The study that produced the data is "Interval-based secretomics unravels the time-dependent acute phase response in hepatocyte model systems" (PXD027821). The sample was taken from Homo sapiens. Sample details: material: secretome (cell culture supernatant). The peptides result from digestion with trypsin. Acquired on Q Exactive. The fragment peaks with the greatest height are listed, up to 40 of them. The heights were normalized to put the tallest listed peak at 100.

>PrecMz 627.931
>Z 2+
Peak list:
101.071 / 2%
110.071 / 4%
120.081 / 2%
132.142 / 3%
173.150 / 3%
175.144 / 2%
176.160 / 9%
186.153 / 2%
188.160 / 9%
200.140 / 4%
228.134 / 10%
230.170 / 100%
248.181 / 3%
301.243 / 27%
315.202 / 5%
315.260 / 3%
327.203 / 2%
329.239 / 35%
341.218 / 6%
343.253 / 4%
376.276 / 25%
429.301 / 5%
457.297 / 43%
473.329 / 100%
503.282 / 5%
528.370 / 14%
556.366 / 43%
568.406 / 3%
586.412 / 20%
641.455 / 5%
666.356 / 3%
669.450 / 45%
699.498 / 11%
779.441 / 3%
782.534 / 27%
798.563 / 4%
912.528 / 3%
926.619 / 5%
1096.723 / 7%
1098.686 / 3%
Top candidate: [+229.1629]-VQVILPK[+229.1629]
ID confidence: very strong, 99%
Modifications: a TMT 6/10/11-plex tag on the N-terminus and a TMT 6/10/11-plex tag on K7 | Molecular formula: C54[13C]8H109N11[15N]2O13 | Theoretical neutral mass: 1253.8477 Da | Measured neutral mass: 1253.847 Da
Labelled peaks: 230.170: tag ion, 473.329: y2, 669.450: b4, 457.297: b2, 556.366: b3, 329.239: b1, 782.534: b5, 301.243: a1, 376.276: y1, 586.412: y3, 528.370: a3, 699.498: y4, 228.134: int. QV, 341.218: int. QVI, 641.455: a4, 926.619: y6, 429.301: a2, 798.563: y5, 200.140: int. QV-CO, 568.406: y3-H2O, 101.071: imm Q